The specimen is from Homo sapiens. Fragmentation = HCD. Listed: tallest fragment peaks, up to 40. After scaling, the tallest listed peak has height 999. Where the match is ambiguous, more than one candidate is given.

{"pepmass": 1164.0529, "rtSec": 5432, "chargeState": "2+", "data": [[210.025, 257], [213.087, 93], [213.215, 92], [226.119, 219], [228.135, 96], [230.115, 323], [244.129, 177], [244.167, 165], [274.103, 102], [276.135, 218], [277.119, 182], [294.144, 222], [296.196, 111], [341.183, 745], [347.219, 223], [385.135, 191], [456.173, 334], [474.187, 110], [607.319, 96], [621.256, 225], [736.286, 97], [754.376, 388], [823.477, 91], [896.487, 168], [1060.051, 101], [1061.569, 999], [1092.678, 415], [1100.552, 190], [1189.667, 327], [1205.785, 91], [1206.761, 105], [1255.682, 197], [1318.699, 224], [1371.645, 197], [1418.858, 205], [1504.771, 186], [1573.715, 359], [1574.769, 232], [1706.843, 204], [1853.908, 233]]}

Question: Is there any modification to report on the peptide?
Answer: Yep: deamidation on N1.

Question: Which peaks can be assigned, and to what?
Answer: y2 294.144 | y6 754.376 | y9 1061.569 | y10 1189.667 | y11 1318.699 | y12 1504.771 | y14 1706.843 | y15 1853.908 | b3 274.103 | b5 474.187 | b6 621.256 | b7 736.286 | b14 1573.715 | y2-H2O 276.135 | y2-NH3 277.119 | y13-NH3 1574.769 | b4-H2O 385.135 | b5-H2O 456.173 | int. TQ 230.115

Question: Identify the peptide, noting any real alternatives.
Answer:
  N[+0.9840]GTEAFDSWEKPPLPVYTQF: probable, 90%

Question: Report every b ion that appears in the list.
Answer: b3, b5, b6, b7 and b14.

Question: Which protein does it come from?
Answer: Lysosome membrane protein 2 (SCARB2, Q14108), residues 45 to 64.

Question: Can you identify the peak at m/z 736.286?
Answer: The signal at m/z 736.286 corresponds to b7, namely the first 7 residues (NGTEAFD), charge 1+.

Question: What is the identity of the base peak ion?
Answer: For m/z 1061.569, the assignment is y9: the last 9 residues (PPLPVYTQF), charge 1+.